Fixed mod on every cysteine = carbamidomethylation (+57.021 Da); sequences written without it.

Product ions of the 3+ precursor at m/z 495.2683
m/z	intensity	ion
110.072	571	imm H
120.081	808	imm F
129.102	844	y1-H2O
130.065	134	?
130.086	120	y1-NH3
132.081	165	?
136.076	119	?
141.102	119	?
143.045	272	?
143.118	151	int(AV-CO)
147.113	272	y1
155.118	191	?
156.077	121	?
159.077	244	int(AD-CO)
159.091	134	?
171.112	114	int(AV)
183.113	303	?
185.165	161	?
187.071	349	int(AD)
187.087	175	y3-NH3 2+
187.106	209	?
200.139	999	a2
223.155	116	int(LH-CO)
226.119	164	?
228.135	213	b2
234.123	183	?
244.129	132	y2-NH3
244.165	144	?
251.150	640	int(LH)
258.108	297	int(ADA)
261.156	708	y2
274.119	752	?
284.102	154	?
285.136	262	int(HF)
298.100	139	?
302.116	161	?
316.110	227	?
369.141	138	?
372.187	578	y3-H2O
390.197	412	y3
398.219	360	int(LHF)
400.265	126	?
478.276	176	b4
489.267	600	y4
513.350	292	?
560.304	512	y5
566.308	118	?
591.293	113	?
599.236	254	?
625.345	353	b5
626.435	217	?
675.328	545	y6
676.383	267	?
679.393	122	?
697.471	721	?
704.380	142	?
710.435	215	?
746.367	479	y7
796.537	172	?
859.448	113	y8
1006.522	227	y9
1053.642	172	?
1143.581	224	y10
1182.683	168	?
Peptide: NLLHFIADAVENK
Probability: 0.99
Elemental formula: C67H106N18O20
Theoretical neutral mass: 1482.7831 Da
Mass error: -0.0 ppm
Bond coverage: 11 of 12
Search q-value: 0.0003
Species: Nematostella vectensis
Residues the ladder does not order: N1-L2

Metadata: The sample was obtained from Nematostella vectensis. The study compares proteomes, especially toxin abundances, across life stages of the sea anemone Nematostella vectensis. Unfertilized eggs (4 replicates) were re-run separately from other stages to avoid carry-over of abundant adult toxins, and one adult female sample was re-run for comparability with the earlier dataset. Proteins were subjected to digestion with trypsin. Instrument: Q Exactive. The peak lists were processed by MaxQuant, which moves fragments of known charge to their 1+ m/z.